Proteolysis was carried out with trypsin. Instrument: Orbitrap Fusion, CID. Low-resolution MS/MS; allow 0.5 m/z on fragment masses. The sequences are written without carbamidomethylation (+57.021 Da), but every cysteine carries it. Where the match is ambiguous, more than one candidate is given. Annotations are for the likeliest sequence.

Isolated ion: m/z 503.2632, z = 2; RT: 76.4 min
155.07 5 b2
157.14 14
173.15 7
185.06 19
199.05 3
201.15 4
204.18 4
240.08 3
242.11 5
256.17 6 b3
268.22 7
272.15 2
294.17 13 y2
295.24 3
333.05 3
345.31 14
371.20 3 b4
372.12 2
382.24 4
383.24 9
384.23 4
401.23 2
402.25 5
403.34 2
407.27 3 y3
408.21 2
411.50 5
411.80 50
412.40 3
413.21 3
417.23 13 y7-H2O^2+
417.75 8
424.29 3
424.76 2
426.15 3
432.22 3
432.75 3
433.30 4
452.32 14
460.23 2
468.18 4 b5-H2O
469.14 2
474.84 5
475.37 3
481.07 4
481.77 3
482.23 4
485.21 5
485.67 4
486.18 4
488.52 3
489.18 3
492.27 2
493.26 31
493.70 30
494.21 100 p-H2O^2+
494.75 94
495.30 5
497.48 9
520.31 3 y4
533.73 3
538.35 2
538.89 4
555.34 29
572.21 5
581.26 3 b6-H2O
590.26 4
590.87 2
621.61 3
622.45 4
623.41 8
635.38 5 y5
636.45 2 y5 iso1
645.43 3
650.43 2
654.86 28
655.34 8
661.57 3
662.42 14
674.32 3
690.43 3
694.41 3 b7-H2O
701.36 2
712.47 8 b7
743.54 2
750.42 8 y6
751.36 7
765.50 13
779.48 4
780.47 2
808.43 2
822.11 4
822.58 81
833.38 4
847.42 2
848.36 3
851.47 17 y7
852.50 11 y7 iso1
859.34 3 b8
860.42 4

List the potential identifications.
GPTDDLIFK (99%)

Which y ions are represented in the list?
y2, y3, y4, y5, y6 and y7.

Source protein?
Autophagy-related protein 9 (AB1Y20_008658, A0AB34ITV7), residues 230 to 238.

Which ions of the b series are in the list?
b2, b3, b4, b7 and b8.

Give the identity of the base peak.
It is p-H2O^2+ at m/z 494.21: the whole peptide after loss of water.